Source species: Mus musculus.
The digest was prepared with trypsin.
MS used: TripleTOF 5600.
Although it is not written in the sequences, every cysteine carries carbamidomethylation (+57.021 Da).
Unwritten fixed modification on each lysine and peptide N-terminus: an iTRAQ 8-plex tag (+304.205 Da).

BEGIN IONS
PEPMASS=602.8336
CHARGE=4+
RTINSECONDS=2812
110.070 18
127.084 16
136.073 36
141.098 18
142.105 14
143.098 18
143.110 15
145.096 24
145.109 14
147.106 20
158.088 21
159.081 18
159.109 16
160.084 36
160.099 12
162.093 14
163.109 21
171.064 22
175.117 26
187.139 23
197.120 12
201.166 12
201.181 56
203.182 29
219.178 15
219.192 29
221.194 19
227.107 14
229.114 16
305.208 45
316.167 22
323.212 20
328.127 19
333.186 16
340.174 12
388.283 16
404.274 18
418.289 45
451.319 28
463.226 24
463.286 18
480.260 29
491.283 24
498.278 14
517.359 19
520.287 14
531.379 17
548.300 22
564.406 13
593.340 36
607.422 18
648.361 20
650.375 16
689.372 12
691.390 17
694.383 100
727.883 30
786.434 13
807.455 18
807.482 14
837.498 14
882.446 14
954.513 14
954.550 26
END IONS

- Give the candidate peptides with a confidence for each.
  WGTDEEKFITIFGTR (confident)

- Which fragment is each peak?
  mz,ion
175.117,y(1)
333.186,y(3)
480.260,y(4)
593.340,y(5)
694.383,y(6)
807.482,y(7)
954.550,y(8)
491.283,b(1)
548.300,b(2)
727.883,b(7)++
316.167,y(3)-NH3
463.226,y(4)-NH3
463.286,a(1)
691.390,internal-EEK